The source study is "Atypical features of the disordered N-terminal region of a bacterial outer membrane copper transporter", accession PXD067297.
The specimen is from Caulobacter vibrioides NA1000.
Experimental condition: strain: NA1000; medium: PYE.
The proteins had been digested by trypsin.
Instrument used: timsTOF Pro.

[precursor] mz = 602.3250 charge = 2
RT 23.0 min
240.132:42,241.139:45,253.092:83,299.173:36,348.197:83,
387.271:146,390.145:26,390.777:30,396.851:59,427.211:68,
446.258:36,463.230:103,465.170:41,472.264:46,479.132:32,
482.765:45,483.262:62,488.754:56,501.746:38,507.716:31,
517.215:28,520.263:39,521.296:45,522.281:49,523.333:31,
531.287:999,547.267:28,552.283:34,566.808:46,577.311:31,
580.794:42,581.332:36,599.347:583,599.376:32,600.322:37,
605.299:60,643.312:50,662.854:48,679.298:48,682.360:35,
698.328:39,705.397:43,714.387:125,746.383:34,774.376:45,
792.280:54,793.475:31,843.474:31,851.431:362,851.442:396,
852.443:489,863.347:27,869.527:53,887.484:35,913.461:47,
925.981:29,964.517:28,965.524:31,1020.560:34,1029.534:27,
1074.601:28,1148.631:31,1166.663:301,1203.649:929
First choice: AAPIHDPDVIR
Confidence in the match: 99%
Monoisotopic mass: 1202.6408 Da; Error: -4.4 ppm; Cleavages seen: 8 of 10; From protein: Malonyl CoA-acyl carrier protein transacylase (CCNA_01746, A0A0H3C853); Taxon: Caulobacter vibrioides; Measured neutral mass: 1202.635 Da; Order not fixed by the main ion series: P7-D8, V9-I10
Fragment matches: {"240.132": "b3", "387.271": "y3", "463.230": "internal PIHD", "465.170": "internal HDPD", "472.264": "b5-18", "482.765": "y8(2+)", "522.281": "y9-18(2+)", "531.287": "y9(2+)", "566.808": "y10(2+)", "577.311": "a6", "581.332": "y5-18", "599.347": "y5", "605.299": "b6", "714.387": "y6", "851.442": "y7", "964.517": "y8", "965.524": "y8+i", "1029.534": "b10", "1203.649": "p"}